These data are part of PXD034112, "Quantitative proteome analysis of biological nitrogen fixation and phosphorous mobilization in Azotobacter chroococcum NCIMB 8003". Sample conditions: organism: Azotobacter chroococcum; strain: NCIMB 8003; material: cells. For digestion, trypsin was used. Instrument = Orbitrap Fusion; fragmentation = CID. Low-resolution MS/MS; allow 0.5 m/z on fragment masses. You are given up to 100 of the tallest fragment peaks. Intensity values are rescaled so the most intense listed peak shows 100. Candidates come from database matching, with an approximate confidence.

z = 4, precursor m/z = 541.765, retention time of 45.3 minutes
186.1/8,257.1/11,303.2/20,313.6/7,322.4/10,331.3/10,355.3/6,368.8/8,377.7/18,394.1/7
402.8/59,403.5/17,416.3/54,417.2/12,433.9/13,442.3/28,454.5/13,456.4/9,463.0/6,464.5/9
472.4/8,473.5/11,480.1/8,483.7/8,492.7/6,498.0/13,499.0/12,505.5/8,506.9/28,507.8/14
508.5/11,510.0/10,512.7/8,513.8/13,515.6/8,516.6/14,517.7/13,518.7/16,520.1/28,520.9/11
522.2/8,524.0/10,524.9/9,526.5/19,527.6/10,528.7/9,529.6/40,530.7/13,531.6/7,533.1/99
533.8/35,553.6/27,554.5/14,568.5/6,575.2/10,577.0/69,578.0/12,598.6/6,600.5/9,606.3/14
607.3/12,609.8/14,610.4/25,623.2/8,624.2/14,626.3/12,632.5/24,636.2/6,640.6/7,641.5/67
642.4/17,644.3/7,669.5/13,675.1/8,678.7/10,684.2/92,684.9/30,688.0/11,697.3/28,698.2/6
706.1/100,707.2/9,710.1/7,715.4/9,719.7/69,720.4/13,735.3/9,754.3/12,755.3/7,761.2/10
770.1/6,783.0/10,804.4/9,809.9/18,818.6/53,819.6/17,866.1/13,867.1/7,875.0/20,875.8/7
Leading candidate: LDHEMQEETQHADALLQR
Estimated probability: 0.99
Formula: C89H142N28O33S
Matched intensity: 31%
Backbone bonds with an ion: 10 of 17
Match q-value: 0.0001
Fragment ions: 303.2 y2; 416.3 y3; 417.2 y3 isotope; 506.9 b8 2+; 526.5 y9 2+; 529.6 y4; 530.7 y4 isotope; 577.0 y10 2+; 600.5 y5 or y15 3+; 626.3 b5; 641.5 y11 2+; 706.1 y12 2+; 715.4 y6; 754.3 b6; 755.3 b6 isotope; 770.1 y13 2+; 783.0 b13 2+; 818.6 b14 2+; 875.0 b15 2+